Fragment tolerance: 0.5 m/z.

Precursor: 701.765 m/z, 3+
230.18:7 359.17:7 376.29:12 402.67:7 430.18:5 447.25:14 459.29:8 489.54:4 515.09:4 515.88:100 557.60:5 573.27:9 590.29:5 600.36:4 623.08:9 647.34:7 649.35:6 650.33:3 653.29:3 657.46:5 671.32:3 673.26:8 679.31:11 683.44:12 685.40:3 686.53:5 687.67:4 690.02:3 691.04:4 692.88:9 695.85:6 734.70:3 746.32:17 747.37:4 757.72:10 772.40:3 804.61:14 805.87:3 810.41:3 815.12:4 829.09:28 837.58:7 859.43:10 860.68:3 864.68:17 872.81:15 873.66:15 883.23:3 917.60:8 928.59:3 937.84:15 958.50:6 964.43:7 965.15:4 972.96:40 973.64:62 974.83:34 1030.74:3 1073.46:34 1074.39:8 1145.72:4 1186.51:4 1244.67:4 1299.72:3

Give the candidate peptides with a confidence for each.
[TMT6plex]-EAC[Carbamidomethyl]GVIVDLIK[TMT6plex]AK[TMT6plex]
Confidence: very strong

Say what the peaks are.
376.29 -> y1, 447.25 -> y2, 804.61 -> y3, 917.60 -> y4, 459.29 -> y4^2+, 1030.74 -> y5, 515.88 -> y5^2+, 1145.72 -> y6, 573.27 -> y6^2+, 1244.67 -> y7, 623.08 -> y7^2+, 679.31 -> y8^2+, 757.72 -> y10^2+, 837.58 -> y11^2+, 872.81 -> y12^2+, 590.29 -> b3, 647.34 -> b4, 746.32 -> b5, 859.43 -> b6, 958.50 -> b7, 1073.46 -> b8, 1186.51 -> b9, 1299.72 -> b10, 829.09 -> b11^2+, 864.68 -> b12^2+, 747.37 -> b5 M+1, 1074.39 -> b8 M+1

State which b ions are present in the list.
b3, b4, b5, b6, b7, b8, b9, b10, b11 and b12.

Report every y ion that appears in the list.
y1, y2, y3, y4, y5, y6, y7, y8, y10, y11 and y12.

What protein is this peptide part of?
RuvB-like protein 1 (RVB1, Q03940), residues 56 to 68.

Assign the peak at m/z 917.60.
The peak at m/z 917.60 is assigned to y4, which represents the last 4 residues (IKAK), charge 1+.